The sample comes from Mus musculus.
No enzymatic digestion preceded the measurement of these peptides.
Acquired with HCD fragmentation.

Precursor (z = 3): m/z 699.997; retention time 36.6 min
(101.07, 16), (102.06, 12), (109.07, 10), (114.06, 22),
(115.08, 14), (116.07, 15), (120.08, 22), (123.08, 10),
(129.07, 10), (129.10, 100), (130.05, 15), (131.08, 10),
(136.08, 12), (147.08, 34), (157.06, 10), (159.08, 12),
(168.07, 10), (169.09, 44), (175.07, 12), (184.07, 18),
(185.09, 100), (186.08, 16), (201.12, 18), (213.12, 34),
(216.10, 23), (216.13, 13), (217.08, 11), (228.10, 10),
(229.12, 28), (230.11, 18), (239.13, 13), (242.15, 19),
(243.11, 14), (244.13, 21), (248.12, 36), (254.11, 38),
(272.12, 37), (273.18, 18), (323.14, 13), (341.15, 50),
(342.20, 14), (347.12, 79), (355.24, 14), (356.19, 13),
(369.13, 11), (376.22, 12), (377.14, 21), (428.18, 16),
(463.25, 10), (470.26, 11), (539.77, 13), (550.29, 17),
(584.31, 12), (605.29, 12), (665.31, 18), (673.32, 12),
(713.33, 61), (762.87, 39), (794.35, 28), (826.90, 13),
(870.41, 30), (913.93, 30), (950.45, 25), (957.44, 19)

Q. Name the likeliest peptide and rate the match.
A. [+42.0106]-AASSSQVSEMKGVEDSSKTQ
How sure: confident

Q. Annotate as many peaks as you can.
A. 147.08 -> y1+, 248.12 -> y2+, 376.22 -> y3+, 463.25 -> y4+, 550.29 -> y5+, 665.31 -> y6+, 794.35 -> y7+, 950.45 -> y9+, 539.77 -> y10++, 605.29 -> y11++, 713.33 -> y13++, 762.87 -> y14++, 826.90 -> y15++, 870.41 -> y16++, 913.93 -> y17++, 957.44 -> y18++, 114.06 -> b1+, 185.09 -> b2+, 272.12 -> b3+, 673.32 -> b7+, 129.07 -> y1-H2O+, 130.05 -> y1-NH3+, 230.11 -> y2-H2O+, 254.11 -> b3-H2O+, 341.15 -> b4-H2O+, 428.18 -> b5-H2O+, 244.13 -> a3+, 131.08 -> int(AS-CO), 157.06 -> int(SS-H2O), 159.08 -> int(AS), 175.07 -> int(SS), 201.12 -> int(VE-CO), 216.10 -> int(SQ), 216.13 -> int(SK), 217.08 -> int(SE), 229.12 -> int(VE), 101.07 -> imm(Q), 102.06 -> imm(E)

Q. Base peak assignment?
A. Assignment for m/z 185.09: b2+, i.e. the first 2 residues (AA), charge 1+.